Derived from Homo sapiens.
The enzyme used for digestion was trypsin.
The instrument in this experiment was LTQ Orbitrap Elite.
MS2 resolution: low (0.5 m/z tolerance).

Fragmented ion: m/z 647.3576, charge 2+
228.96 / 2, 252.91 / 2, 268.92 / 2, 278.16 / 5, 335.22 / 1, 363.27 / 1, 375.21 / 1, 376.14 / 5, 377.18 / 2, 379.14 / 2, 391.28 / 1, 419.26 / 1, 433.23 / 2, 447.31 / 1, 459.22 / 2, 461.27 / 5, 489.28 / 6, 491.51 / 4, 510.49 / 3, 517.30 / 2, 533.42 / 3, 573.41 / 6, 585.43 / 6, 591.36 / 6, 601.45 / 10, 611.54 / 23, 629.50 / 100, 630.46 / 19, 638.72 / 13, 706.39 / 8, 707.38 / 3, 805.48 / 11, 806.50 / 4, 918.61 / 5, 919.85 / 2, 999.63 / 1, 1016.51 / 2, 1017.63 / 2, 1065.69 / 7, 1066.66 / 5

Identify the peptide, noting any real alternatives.
PMFIVNTNVPR[Label:13C(6)]
Certainty: almost certain, 99%

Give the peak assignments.
278.16: y2, 376.14: b3, 461.27: a4, 489.28: b4, 491.51: y4, 533.42: y9(2+), 706.39: y6, 707.38: y6 isotope, 805.48: y7, 806.50: y7 isotope, 918.61: y8, 1016.51: b9, 1017.63: b9 isotope, 1065.69: y9, 1066.66: y9 isotope

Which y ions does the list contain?
y2, y4, y6, y7, y8 and y9.

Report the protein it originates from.
Macrophage migration inhibitory factor (MIF, P14174), residues 2 to 12.

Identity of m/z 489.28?
The signal at m/z 489.28 corresponds to b4, namely the first 4 residues (PMFI), charge 1+.

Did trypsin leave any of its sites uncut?
Missed cleavages: none.